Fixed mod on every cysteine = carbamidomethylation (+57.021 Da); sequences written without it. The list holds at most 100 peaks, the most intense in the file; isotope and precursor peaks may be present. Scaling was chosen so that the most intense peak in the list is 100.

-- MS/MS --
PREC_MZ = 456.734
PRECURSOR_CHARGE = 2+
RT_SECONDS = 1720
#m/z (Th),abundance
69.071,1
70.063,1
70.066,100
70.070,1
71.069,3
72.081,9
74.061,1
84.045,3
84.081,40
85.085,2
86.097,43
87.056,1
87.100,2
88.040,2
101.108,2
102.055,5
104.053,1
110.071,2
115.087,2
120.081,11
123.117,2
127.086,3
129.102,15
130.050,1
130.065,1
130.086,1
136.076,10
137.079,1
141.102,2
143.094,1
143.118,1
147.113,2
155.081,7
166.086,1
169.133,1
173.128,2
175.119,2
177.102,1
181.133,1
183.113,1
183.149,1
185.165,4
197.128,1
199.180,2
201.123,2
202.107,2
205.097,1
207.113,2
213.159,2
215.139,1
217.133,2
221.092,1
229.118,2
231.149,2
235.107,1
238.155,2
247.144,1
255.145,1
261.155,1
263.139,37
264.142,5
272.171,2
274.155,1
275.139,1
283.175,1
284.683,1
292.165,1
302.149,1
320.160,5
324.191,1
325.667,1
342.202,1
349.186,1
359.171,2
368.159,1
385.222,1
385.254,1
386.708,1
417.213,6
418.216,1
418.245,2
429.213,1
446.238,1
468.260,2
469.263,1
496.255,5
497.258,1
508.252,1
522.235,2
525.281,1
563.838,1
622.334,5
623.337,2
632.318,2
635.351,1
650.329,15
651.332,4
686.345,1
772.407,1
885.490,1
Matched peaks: {"70.066": "immonium P", "84.081": "immonium K-NH3", "263.139": "y2", "650.329": "b6", "120.081": "immonium F", "136.076": "immonium Y", "155.081": "int PG", "417.213": "y4", "320.160": "y3", "622.334": "a6", "496.255": "b4", "264.142": "y2 13C", "651.332": "b6 13C", "127.086": "int PG-CO", "71.069": "immonium P 13C", "468.260": "a4", "359.171": "int GFPG", "632.318": "b6-H2O", "623.337": "a6 13C", "101.108": "a1", "85.085": "immonium K-NH3 13C", "177.102": "int GF-CO", "166.086": "y1", "368.159": "int YGF", "418.216": "y4 13C", "137.079": "immonium Y 13C", "497.258": "b4 13C", "349.186": "b3", "302.149": "y3-H2O", "221.092": "int YG", "292.165": "b2", "275.139": "b2-NH3", "205.097": "int GF", "325.667": "b6++", "469.263": "a4 13C", "274.155": "b2-H2O"}
Leading candidate: KYGFPGPF
Match probability: 99%
Calculated mass: 911.4541 Da
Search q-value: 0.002
Source protein: Fe-S oxidoreductase (COPRO5265_1239, B5Y9U8)
Protein's organism: Coprothermobacter proteolyticus
Termini: one end was not made by the enzyme
Order not fixed by the main ion series: K1-Y2

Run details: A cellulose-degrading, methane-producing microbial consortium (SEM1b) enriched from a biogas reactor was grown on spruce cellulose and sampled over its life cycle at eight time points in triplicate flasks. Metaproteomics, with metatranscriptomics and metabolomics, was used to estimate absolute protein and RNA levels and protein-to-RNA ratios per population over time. Sample conditions: organism: SEM1b microbial consortium (Ruminiclostridium thermocellum, Coprothermobacter proteolyticus, Methanothermobacter thermautotrophicus and others); material: cells from culture; medium: spruce cellulose medium; time: 13 h. Digestion of the proteins employed trypsin. Note that the data were acquired on Q Exactive with HCD fragmentation.